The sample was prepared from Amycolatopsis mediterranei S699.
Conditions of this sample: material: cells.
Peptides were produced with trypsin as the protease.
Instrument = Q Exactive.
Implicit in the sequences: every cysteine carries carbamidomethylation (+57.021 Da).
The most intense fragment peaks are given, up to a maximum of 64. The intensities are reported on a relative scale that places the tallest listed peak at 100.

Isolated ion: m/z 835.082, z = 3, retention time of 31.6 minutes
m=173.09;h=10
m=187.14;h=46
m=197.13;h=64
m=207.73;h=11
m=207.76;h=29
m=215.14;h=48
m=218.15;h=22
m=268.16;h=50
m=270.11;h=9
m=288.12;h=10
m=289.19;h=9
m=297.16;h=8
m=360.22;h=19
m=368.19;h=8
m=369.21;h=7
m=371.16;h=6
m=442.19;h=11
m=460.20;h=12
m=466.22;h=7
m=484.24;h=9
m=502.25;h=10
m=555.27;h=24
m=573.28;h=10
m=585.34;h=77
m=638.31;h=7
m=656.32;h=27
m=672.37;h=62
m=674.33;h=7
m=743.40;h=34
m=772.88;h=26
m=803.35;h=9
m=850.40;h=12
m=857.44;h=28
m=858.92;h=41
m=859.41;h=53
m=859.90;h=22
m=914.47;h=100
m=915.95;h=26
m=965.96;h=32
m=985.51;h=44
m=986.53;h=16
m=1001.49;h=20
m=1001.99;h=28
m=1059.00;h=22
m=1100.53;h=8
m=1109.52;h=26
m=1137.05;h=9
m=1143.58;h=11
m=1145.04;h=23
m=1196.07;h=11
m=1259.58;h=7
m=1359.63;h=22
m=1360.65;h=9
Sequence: LTATDATLGDGKTDSAAGNASPQAAAK - 99%
Mods: none; Molecular formula: C102H171N31O42; Cleavages seen: 19 of 26; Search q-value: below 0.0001; Source protein: Prealbumin-like fold domain-containing protein (RAM_41670, A0A9R0P5Q8); Precursor neutral mass: 2502.224 Da; Order not shown by the fragments: L1-T2, G9-D10, G11-K12, T13-D14, S15-A16, P22-Q23, A26-K27
Assignments:
TA internal: 173.09
a2: 187.14
b2-H2O: 197.13
b2: 215.14
y2: 218.15
b3-H2O: 268.16
ATD-H2O internal: 270.11
ATD internal: 288.12
y3: 289.19
PQA internal: 297.16
y4: 360.22
PQAA internal: 368.19
b4-H2O: 369.21
b5-H2O: 484.24
b5: 502.25
b6-H2O: 555.27
b6: 573.28
y6: 585.34
b7-H2O: 656.32
y7: 672.37
b7: 674.33
y8: 743.40
y17++: 772.88
y19-NH3++: 850.40
y9: 857.44
y19++: 858.92
y10: 914.47
y21++: 965.96
y11: 985.51
y22++: 1001.49
y22++ M+1: 1001.99
y23++: 1059.00
y24-H2O++: 1100.53
y24++: 1109.52
y13: 1143.58
y25++: 1145.04
y15: 1359.63
b14: 1360.65